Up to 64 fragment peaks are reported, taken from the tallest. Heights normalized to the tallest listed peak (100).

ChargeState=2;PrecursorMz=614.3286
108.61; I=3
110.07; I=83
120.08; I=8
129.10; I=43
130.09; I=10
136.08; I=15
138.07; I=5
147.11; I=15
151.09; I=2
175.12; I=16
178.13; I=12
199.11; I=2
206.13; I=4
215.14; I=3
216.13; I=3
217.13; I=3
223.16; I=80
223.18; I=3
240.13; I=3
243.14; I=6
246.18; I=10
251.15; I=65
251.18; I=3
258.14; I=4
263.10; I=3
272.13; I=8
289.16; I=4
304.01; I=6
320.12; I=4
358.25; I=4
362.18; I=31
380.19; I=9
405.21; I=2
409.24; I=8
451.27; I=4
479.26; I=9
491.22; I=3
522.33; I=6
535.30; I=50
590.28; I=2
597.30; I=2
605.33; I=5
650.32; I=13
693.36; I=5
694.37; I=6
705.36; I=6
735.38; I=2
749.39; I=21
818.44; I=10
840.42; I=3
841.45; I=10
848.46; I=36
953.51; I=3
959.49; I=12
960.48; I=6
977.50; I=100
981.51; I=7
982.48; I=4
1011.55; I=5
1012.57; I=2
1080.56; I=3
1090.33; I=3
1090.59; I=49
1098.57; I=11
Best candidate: HLEVVDFVNR (firm, 99%)
Modified residues: none
Precursor error: +1.5 ppm
Share of listed intensity explained: 71%
Bonds covered: 9 of 9
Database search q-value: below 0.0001
Protein: Membrane-bound hydrogenase 1 large subunit (hyaB, A0AAI8QGT9)
Protein positions: 244-253
Order not shown by the fragments: none
Ions assigned: 175.12: y1+, 289.16: y2+, 535.30: y4+, 650.32: y5+, 749.39: y6+, 848.46: y7+, 977.50: y8+, 1090.59: y9+, 251.15: b2+, 380.19: b3+, 479.26: b4+, 693.36: b6+, 840.42: b7+, 272.13: y2-NH3+, 959.49: y8-H2O+, 960.48: y8-NH3+, 362.18: b3-H2O+, 223.16: a2+, 451.27: a4+, 605.33: parent-H2O++, 215.14: int LE-CO, 243.14: int LE, 263.10: int DF, 110.07: immonium H, 120.08: immonium F
Likely also present: KSGIFGDLYVK (2+), giving 147.11: y1+, 216.13: b2+, 246.18: y2+, 409.24: y3+, 522.33: y4+, 694.37: y6+, 705.36: b7+, 818.44: b8+, 841.45: y7+, 981.51: b9+, 1011.55: y9+

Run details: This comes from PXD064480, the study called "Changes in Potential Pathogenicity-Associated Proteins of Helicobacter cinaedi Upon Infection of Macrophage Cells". Source species: Helicobacter cinaedi CCUG 18818 = ATCC BAA-847. Digestion enzyme: trypsin. Spectra from Q Exactive HF.